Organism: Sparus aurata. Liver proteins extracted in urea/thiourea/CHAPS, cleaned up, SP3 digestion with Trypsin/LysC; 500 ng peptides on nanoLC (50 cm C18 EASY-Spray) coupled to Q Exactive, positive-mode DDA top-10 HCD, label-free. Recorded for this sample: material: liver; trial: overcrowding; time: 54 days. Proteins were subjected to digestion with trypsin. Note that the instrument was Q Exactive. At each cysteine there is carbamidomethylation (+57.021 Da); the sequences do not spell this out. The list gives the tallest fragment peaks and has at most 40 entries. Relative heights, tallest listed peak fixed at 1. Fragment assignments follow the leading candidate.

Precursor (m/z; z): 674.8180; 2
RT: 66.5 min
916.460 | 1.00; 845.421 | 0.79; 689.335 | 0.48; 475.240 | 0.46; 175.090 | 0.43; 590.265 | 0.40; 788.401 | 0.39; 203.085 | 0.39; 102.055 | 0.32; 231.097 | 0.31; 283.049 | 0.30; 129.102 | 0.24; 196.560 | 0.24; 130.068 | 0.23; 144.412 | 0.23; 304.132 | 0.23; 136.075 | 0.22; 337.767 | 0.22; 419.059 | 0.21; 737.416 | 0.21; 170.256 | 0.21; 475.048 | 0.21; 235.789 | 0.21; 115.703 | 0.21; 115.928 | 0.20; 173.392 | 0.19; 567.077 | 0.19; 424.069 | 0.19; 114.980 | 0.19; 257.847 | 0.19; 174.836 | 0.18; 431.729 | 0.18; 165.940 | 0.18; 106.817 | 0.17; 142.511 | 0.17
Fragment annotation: y3+ +NWR at 475.240; y4+ +D at 590.265; y5+ +V at 689.335; y6+ +V at 788.401; y7+ +G at 845.421; y8+ +A at 916.460; b2+ +MA at 203.085; b3+ +T at 304.132; a2+ at 175.090; int TE at 231.097; immonium E at 102.055
Best match: MATEAGVVDNWR
Match confidence: near certain
Elemental formula: C57H89N17O19S
Theoretical neutral mass: 1347.6241 Da
Error: -2.0 ppm
Cleavages seen: 8 of 11
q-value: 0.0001
Species: Sparus aurata
Neutral mass: 1347.621 Da